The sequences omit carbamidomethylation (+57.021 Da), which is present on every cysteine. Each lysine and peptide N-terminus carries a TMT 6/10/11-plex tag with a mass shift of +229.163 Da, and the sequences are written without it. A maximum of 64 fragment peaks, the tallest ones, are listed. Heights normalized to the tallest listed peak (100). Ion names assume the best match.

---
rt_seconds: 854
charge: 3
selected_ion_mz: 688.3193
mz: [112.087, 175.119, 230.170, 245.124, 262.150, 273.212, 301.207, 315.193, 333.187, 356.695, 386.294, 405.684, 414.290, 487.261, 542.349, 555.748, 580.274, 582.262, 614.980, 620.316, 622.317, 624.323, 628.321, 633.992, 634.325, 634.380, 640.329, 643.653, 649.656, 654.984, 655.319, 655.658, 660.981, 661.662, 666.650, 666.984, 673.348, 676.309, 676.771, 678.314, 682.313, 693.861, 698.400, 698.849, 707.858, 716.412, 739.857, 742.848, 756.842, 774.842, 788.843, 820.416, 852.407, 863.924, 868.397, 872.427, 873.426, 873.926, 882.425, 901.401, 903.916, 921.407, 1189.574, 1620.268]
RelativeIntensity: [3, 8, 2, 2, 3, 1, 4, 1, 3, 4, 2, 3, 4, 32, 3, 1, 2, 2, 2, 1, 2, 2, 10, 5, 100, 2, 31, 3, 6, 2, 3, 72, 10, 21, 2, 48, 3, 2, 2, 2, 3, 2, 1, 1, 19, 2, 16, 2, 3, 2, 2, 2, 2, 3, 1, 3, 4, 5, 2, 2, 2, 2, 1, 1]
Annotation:
| m/z | ion |
|---|---|
| 655.658 | precursor-H3PO4+++ |
| 666.984 | precursor-CH4SO+++ |
| 487.261 | y5+ |
| 739.857 | b12-H3PO4++ |
| 175.119 | y1+ |
| 414.290 | b2+ |
| 301.207 | b1+ |
| 356.695 | y7-H3PO4++ |
| 682.313 | precursor-H2O+++ |
| 542.349 | b3+ |
| 333.187 | y3+ |
| 262.150 | y2+ |
| 405.684 | y7++ |
| 112.087 | imm. R-NH3 |
| 716.412 | b5+ |
| 386.294 | a2+ |
| 788.843 | b12++ |
| 230.170 | tag ion |
| 852.407 | b15-H3PO4++ |
| 245.124 | y2-NH3+ |
| 901.401 | b15++ |
| 273.212 | a1+ |
| 698.400 | b5-H2O+ |
Suggested sequence: AIQSSM(ox)SSSERS(ph)PGASR
Posterior probability: 0.98
Competing matches: none
Modified residues: oxidation on M6 and phosphorylation on S12 | Theoretical neutral mass: 2061.9353 Da | Mass error: +0.4 ppm | Share of listed intensity explained: 45% | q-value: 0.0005 | Protein: Spectrin beta chain (sptbn2, A0AB32TRJ9) | Position in protein: 2338-2354 | Measured neutral mass: 2061.936 Da | Order not shown by the fragments: M6-E10, R11-S12, P13-G14

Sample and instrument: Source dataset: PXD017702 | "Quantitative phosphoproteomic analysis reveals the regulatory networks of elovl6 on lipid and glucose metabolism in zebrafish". Species sampled: Danio rerio. Experimental condition: material: liver; extract: IMAC phosphopeptide enrichment; tmt mix: wild type and elovl6 knockout livers. Proteolytic enzyme: trypsin. Setup: Q Exactive Plus, HCD.